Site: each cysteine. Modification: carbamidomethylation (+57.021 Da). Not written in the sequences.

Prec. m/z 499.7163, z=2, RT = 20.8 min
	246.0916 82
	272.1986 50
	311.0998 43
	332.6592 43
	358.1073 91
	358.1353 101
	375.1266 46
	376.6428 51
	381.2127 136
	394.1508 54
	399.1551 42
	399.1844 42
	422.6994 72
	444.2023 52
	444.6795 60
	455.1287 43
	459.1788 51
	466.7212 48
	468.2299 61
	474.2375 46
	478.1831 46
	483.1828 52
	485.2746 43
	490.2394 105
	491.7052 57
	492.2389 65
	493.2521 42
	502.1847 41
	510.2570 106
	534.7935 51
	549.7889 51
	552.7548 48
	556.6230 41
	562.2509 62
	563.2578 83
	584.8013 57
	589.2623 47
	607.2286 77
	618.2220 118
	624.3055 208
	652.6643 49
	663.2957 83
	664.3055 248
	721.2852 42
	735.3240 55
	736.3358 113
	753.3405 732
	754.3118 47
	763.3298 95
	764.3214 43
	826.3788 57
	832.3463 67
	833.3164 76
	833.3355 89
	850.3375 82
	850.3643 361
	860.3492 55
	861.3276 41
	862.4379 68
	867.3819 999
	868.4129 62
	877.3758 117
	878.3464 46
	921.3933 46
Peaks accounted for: 381.21 = y(3)+ +FSK; 510.26 = y(4)+ +E; 624.31 = y(5)+ +N; 753.34 = y(6)+ +E; 867.38 = y(7)+ +N; 246.09 = b(2)+ +MN; 375.13 = b(3)+ +E; 618.22 = b(5)+ +NE; 492.24 = y(4)-H2O+; 735.32 = y(6)-H2O+; 850.36 = y(7)-NH3+; 358.11 = b(3)-NH3+; 358.14 = internal NEN
Possible sequences:
  MNENEFSK (confidence 99%)
Chemical formula: C41H63N11O16S
Calculated monoisotopic mass: 997.4175 Da
Explained intensity: 49%
Cleavages seen: 5 of 7
Residues the ladder does not order: F6-K8

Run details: Organism(s): Candidatus Lokiarchaeum ossiferum. The sample: material: formaldehyde-crosslinked cell lysate; treatment: anti-Lokiactin antibody pull-down; extract: immunoprecipitation, on-bead digest. Proteins were subjected to digestion with trypsin. The experiment used timsTOF HT as its mass spectrometer.